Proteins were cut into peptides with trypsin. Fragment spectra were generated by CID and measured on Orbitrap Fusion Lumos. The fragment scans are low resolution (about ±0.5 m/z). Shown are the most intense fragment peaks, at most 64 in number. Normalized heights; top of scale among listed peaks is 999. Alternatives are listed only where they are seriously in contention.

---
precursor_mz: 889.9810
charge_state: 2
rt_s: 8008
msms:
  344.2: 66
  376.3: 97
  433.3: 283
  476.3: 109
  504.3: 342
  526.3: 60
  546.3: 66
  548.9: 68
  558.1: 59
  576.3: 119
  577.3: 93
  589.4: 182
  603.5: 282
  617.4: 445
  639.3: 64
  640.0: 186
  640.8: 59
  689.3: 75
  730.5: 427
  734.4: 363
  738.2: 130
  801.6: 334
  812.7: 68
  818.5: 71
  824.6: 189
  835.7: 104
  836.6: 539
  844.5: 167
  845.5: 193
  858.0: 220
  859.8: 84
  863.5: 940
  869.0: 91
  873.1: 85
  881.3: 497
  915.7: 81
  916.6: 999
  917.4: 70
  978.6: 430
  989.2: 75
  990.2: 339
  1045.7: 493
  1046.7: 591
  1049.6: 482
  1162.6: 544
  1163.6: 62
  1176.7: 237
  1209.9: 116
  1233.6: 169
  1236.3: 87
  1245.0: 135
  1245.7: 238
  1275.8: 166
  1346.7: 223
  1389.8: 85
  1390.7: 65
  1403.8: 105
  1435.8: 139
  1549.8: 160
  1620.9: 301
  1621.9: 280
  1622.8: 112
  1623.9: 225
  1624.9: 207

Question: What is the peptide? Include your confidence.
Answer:
#1 [+229.1629]-NC[+57.0215]ILADEMGLGK[+229.1629] [0.99]

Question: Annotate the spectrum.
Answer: 344.2 b1; 376.3 y1; 433.3 y2; 476.3 a2; 504.3 b2; 546.3 y3; 589.4 a3; 603.5 y4; 617.4 b3; 730.5 b4; 734.4 y5; 801.6 b5; 845.5 y6-H2O; 863.5 y6; 881.3 parent-H2O^2; 916.6 b6; 917.4 b6 13C; 978.6 y7; 1045.7 b7; 1049.6 y8; 1162.6 y9; 1163.6 y9 13C; 1176.7 b8; 1233.6 b9; 1275.8 y10; 1346.7 b10; 1403.8 b11; 1435.8 y11